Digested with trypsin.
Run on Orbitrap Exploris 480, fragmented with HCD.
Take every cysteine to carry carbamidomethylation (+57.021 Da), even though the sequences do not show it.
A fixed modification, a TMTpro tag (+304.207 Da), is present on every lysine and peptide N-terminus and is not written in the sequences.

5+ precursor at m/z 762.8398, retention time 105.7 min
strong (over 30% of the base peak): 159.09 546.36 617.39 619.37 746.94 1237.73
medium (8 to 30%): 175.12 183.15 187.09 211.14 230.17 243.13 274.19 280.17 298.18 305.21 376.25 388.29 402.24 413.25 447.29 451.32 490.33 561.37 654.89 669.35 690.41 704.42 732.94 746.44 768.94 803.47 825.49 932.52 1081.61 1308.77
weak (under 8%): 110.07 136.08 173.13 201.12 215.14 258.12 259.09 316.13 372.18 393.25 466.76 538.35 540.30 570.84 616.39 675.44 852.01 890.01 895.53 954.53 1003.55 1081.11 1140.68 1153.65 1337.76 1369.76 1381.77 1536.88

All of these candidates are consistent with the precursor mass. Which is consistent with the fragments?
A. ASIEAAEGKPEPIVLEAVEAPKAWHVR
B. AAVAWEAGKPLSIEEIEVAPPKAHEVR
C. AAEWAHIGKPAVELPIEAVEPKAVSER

The answer is B. The b and y ions that match come to 3 for A, 26 for B and 4 for C.

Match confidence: 99%
Explained peaks: y1 = 175.12; y2 = 274.19; y7 = 1140.68; y7++ = 570.84; y8 = 1237.73; y8++ = 619.37; y8+++ = 413.25; y9 = 1308.77; y9++ = 654.89; y10++ = 704.42; y11 = 1536.88; y11++ = 768.94; y12++ = 825.49; y13++ = 890.01; y14++ = 954.53; b1 = 376.25; b2 = 447.29; b3 = 546.36; b4 = 617.39; b5 = 803.47; b6 = 932.52; b7 = 1003.55; b9++ = 746.94; b11++ = 852.01; b12++ = 895.53; b15++ = 1081.11; LS-CO internal = 173.13; PL-CO internal = 183.15; LS internal = 201.12; PL internal = 211.14; IE-CO internal = 215.14; IE internal = 243.13; AW internal = 258.12; EE internal = 259.09; PLS-H2O internal = 280.17; PLS internal = 298.18; WE internal = 316.13; IEE internal = 372.18; GK internal = 490.33; PLSIE internal = 540.30; AGK internal = 561.37; PLSIEE internal = 669.35; EAGK internal = 690.41; imm. H = 110.07; imm. W = 159.09; whole tag = 305.21; b15++ isotope = 1081.61